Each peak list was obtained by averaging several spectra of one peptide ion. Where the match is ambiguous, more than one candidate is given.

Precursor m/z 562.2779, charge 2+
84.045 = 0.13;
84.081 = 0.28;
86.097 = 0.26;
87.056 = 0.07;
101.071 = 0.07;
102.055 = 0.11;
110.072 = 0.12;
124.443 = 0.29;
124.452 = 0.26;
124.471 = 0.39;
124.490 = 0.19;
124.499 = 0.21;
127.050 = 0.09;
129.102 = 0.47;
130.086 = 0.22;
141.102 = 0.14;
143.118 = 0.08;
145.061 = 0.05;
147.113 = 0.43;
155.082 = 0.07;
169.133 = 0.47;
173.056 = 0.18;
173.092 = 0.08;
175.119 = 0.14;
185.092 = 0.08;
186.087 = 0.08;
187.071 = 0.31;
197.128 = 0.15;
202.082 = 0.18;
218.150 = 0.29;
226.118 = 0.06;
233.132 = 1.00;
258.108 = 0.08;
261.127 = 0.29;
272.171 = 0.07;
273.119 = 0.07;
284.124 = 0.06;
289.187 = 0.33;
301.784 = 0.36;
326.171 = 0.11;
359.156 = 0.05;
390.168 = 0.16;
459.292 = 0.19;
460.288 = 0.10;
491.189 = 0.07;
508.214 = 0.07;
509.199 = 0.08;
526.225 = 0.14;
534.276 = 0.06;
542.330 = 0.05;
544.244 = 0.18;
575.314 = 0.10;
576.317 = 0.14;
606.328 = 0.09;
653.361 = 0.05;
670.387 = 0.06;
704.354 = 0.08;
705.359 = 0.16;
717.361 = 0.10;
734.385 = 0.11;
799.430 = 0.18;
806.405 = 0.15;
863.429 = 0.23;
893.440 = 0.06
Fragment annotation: y1 +K = 147.113, y2 +A = 218.150, y3 +A = 289.187, y5 +GI = 459.292, y6 +M[Oxidation] = 606.328, y7 +Q = 734.385, y8 +E = 863.429, b2 +M[Oxidation]L = 261.127, b3 +E = 390.168, y1-H2O = 129.102, y1-NH3 = 130.086, y6-CH4SO = 542.330, y7-CH4SO = 670.387, y7-NH3 = 717.361, y8-CH4SO = 799.430, b2-CH4SO = 197.128, b3-CH4SO = 326.171, a2 = 233.132, immonium E-H2O = 84.045, immonium K-NH3 = 84.081, immonium L/I = 86.097, immonium Q = 101.071, immonium E = 102.055, y5 M+1 = 460.288
Potential peptides:
#1 M[Oxidation]LEQM[Oxidation]GIAAK (0.99)
Mods: oxidation on M1 and oxidation on M5 | Calculated mass: 1122.5413 Da | Protein's organism: Escherichia coli | Order not fixed by the main ion series: M1-L2, G6-I7

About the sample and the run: This sample is of Escherichia coli origin. Dissociation method: HCD.